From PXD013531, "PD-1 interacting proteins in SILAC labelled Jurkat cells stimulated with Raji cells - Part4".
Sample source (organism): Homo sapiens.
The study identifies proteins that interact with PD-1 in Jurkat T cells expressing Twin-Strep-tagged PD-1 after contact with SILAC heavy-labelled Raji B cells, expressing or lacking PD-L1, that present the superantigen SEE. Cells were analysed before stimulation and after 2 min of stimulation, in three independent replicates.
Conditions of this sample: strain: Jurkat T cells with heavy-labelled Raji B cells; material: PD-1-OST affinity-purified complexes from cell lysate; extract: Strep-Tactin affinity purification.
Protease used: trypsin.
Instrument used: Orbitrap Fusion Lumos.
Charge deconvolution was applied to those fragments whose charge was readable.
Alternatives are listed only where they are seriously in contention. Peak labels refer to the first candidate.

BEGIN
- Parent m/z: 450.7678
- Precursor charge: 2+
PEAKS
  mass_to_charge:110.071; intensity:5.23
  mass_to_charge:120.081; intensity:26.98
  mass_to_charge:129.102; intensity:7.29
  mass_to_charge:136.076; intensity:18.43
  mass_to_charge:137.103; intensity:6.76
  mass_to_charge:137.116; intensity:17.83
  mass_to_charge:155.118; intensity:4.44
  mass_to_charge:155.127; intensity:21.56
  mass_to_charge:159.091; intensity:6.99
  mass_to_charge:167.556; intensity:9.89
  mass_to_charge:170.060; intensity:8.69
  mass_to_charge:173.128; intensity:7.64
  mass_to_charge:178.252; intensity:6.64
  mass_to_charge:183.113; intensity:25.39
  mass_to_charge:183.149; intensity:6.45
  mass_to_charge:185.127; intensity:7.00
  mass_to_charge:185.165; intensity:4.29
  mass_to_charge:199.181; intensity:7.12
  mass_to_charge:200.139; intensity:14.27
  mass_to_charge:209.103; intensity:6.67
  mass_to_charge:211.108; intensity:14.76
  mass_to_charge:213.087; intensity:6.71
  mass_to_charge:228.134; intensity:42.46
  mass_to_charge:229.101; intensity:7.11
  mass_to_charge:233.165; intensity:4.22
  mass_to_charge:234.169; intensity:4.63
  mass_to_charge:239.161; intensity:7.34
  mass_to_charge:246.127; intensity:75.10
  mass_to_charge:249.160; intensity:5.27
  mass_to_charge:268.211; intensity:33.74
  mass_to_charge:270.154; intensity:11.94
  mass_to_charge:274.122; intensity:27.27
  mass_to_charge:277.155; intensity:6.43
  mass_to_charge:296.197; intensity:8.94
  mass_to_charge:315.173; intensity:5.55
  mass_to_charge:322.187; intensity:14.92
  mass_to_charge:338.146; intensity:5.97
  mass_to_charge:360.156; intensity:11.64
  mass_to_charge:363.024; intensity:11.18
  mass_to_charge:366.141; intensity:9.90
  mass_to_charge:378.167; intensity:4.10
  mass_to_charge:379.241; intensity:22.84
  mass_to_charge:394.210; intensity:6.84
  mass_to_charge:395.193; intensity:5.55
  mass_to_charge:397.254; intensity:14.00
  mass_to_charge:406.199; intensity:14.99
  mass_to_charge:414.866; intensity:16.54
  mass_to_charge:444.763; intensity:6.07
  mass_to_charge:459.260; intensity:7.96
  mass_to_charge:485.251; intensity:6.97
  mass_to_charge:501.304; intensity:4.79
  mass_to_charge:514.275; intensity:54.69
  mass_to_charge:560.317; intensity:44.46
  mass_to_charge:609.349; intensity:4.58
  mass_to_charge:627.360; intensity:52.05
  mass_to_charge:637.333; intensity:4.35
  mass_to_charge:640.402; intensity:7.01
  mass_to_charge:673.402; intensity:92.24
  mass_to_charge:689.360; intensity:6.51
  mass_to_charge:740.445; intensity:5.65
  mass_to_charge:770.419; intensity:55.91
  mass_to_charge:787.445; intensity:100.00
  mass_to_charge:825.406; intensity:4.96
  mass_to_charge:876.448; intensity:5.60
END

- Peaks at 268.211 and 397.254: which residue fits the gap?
  gap=129.043; residue=glutamate (E); residue mass=129.043

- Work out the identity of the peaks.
  Imm-Y at 136.076, y1-H2O at 137.116, y1 at 155.127, a2 at 200.139, b2-NH3 at 211.108, b2 at 228.134, internal LY-CO at 249.160, y2 at 268.211, internal LY at 277.155, y3-H2O at 379.241, y3 at 397.254, internal LYE at 406.199, y4 at 560.317, y5 at 673.402, y6-NH3 at 770.419, y6 at 787.445

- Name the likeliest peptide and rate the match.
  LNLYELK[+8.0142]
Estimated probability: 99%

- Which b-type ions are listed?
  b2.

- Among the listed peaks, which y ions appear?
  y1, y2, y3, y4, y5 and y6.

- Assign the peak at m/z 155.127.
  The ion observed at m/z 155.127 is y1. It represents the last residue (K), charge 1+.

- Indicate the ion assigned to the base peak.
  The peak at m/z 787.445 is the ion y6, which here means the last 6 residues (NLYELK), charge 1+.